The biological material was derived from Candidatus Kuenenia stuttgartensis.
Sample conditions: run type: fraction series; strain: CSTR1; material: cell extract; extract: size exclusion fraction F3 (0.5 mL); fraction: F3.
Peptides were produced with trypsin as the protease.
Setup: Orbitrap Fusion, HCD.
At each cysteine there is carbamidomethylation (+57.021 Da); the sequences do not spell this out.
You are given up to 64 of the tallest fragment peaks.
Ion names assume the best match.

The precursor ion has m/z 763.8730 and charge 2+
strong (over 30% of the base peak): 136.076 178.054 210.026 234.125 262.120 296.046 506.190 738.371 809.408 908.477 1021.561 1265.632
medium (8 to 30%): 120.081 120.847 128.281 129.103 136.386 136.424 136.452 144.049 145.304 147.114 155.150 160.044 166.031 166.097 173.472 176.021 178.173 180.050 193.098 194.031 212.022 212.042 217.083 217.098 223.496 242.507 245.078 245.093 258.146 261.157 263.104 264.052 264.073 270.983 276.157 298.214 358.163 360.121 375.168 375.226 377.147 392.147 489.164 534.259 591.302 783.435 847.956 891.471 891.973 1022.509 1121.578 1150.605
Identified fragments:
  147.114 y1
  276.157 y2
  375.226 y3
  591.302 y5
  738.371 y6
  809.408 y7
  908.477 y8
  1021.561 y9
  1150.605 y10
  1265.632 y11
  262.120 b2
  377.147 b3
  506.190 b4
  129.103 y1-H2O
  258.146 y2-H2O
  245.093 b2-NH3
  360.121 b3-NH3
  489.164 b4-NH3
  234.125 a2
  217.083 int(SE)
  245.078 int(DE)
  263.104 int(FD)
  358.163 int(DEI)
  392.147 int(FDE)
  120.081 Imm-F
Call: NFDEIVAFSEVEK (0.99)
Modified residues: none; Error: +0.9 ppm; Matched intensity: 54%; Backbone bonds with an ion: 10 of 12; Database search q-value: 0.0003; Taxon: Kuenenia stuttgartiensis; Observed mass: 1525.731 Da; Residues the ladder does not order: N1-F2, S9-E10